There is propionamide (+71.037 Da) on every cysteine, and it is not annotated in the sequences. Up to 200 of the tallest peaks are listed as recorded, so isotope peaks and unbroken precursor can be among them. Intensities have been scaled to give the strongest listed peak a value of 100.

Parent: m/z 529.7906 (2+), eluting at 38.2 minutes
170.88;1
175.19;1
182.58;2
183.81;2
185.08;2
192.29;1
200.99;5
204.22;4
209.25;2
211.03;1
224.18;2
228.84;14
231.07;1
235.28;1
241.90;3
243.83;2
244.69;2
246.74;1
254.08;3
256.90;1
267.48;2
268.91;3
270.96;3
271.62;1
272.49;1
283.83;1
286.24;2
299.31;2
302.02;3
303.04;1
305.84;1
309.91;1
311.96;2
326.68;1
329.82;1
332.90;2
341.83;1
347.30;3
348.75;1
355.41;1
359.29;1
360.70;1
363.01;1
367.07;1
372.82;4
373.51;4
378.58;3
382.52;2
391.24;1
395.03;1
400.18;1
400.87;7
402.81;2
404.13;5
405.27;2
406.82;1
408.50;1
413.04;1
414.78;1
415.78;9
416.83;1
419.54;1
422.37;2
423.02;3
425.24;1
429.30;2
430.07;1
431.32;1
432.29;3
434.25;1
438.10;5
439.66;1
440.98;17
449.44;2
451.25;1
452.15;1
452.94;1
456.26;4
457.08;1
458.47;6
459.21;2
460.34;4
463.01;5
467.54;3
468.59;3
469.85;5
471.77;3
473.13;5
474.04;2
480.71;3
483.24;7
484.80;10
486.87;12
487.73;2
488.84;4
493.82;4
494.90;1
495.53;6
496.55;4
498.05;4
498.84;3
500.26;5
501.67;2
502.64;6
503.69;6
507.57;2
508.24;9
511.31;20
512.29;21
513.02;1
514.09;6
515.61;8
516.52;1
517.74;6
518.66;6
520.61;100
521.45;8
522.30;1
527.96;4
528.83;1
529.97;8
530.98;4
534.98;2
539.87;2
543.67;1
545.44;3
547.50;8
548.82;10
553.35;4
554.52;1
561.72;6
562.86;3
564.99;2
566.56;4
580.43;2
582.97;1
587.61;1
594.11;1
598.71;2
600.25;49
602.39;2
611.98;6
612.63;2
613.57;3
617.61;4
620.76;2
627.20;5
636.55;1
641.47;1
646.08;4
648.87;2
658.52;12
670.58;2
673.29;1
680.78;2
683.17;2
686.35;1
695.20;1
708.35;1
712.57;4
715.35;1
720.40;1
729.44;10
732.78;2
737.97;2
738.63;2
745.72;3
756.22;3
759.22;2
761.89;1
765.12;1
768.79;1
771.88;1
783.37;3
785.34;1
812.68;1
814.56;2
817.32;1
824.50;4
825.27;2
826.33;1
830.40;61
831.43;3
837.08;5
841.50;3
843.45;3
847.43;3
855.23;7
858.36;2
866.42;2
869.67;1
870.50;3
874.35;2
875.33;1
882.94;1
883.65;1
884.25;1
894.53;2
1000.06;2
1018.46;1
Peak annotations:
600.25: y6
729.44: y7
830.40: y8
415.78: y8^2
228.84: b2
756.22: b7
440.98: b4-H2O
200.99: a2
302.02: a3
520.61: precursor-H2O^2
831.43: y8 13C
Best candidate: DLTEPTVVGK
Posterior probability: 98%
Modified residues: none
Monoisotopic mass: 1057.5655 Da
Precursor mass error: +1.0 ppm
Observed mass: 1057.567 Da
Stretches of unproven order: D1-L2, P5-V7, V8-K10

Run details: Species of origin: Desulfovibrio falkowii. The sample: strain: G11 (DSM 7057); material: cells; medium: heterotrophic (acetate/H2/CO2/sulphate); time: late exponential phase. The digestion used trypsin. Mass spectrometer: LTQ Orbitrap. Fragmentation method: CID. The fragment scans are low resolution (about ±0.5 m/z).